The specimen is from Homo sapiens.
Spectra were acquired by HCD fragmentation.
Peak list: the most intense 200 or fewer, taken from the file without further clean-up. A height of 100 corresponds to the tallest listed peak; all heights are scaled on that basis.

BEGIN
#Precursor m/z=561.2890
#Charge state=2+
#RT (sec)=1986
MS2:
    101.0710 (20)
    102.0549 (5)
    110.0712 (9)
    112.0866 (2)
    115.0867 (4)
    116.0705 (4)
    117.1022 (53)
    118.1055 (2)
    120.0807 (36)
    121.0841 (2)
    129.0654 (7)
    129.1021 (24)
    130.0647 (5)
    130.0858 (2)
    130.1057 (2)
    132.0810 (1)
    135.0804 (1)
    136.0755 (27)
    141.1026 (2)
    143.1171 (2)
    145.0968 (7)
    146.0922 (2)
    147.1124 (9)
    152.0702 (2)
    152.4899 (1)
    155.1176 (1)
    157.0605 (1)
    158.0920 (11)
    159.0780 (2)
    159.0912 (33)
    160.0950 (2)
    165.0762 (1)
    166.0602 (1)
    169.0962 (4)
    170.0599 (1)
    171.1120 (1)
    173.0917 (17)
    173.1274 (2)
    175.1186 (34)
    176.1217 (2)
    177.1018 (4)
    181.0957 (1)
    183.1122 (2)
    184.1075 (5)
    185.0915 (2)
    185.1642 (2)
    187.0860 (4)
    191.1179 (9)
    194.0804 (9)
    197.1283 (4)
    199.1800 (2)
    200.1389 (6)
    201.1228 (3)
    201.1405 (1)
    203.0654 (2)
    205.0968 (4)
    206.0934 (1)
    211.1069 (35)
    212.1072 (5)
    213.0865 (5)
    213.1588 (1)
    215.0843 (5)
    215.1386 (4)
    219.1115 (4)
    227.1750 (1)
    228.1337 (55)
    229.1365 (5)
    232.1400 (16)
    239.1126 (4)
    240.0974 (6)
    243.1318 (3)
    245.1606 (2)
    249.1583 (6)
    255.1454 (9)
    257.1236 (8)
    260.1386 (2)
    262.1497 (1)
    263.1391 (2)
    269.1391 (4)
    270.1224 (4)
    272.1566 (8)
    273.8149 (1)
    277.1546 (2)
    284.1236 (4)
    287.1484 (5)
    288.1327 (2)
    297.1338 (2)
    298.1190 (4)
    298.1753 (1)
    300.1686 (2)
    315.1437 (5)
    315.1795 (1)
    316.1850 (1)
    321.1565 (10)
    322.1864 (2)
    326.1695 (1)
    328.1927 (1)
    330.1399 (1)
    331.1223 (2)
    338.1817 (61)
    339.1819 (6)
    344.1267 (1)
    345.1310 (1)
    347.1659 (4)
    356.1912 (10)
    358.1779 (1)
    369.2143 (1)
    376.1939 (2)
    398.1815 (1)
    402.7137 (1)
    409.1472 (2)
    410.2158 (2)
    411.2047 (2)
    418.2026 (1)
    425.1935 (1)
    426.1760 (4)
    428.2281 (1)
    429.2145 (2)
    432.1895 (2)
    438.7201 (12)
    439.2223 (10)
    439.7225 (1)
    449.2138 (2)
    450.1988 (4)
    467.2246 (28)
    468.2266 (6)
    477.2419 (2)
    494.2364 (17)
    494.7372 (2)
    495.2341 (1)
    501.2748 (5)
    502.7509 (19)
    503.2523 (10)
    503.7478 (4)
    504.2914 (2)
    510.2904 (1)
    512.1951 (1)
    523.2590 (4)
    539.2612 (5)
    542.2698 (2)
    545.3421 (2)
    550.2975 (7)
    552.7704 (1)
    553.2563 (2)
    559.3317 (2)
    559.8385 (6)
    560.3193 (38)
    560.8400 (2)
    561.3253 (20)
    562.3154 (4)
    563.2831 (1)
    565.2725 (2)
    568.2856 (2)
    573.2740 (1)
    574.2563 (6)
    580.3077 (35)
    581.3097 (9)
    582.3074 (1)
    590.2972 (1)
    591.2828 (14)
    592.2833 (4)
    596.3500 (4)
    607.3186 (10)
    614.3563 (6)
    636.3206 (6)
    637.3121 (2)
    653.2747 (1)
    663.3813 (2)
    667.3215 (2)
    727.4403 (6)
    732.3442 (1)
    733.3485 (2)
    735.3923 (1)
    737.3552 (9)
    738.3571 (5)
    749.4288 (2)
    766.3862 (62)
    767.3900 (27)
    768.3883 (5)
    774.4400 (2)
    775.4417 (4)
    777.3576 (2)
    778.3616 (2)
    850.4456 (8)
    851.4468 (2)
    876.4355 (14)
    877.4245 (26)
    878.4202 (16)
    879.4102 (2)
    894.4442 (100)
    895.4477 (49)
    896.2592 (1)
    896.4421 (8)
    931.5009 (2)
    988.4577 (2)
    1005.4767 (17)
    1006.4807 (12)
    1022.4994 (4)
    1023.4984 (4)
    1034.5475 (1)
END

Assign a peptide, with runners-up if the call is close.
[Acetyl]-GQKWLEYR (99%)

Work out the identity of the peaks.
101.0710 = imm(Q), 102.0549 = imm(E), 112.0866 = imm(R-NH3), 136.0755 = imm(Y), 158.0920 = y(1)-NH3, 159.0912 = imm(W), 160.0950 = imm(W) 13C, 175.1186 = y(1), 176.1217 = y(1) 13C, 321.1565 = y(2)-NH3, 338.1817 = y(2), 339.1819 = y(2) 13C, 356.1912 = b(3), 411.2047 = internal WLE-H2O, 429.2145 = internal WLE, 449.2138 = y(3)-H2O, 450.1988 = y(3)-NH3, 467.2246 = y(3), 468.2266 = y(3) 13C, 542.2698 = b(4), 552.7704 = parent-NH3²⁺, 563.2831 = y(4)-NH3, 580.3077 = y(4), 581.3097 = y(4) 13C, 766.3862 = y(5), 767.3900 = y(5) 13C, 768.3883 = y(5) 13C2

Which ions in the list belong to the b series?
b3 and b4.

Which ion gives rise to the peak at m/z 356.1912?
At m/z 356.1912: b(3), corresponding to the first 3 residues (GQK), charge 1+.

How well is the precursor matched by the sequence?
Calculated m/z 561.2905 implies an error of -2.8 ppm.